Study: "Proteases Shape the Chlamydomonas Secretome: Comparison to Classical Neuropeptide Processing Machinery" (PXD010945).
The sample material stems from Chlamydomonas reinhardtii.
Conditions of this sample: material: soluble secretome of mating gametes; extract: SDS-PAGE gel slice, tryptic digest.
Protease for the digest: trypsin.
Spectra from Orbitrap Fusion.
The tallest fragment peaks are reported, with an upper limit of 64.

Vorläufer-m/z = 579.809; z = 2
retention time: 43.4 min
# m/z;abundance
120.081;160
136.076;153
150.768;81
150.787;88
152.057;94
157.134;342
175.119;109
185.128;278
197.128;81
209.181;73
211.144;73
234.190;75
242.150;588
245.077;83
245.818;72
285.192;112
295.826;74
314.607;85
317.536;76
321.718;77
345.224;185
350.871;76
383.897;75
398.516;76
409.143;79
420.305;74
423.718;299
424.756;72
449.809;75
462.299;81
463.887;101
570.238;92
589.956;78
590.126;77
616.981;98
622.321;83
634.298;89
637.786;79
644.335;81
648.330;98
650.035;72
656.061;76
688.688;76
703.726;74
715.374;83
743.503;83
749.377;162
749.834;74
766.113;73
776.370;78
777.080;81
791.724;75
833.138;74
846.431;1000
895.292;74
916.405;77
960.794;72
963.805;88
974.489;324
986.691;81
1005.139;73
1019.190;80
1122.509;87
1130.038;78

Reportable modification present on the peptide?
Nope.

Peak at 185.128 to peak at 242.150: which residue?
With a residue mass of 57.021, glycine (G) matches the gap of 57.022.

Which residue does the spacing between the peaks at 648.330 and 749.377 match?
A gap of 101.047 fits threonine (T), residue mass 101.048.

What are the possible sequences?
1. ALGAPTSTDAVR: 99%

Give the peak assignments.
a2 (157.134), y1 (175.119), b2 (185.128), b3 (242.150), y3 (345.224), y8++ (423.718), y6 (648.330), y7 (749.377), y8 (846.431), y10 (974.489)

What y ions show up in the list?
y1, y3, y6, y7, y8 and y10.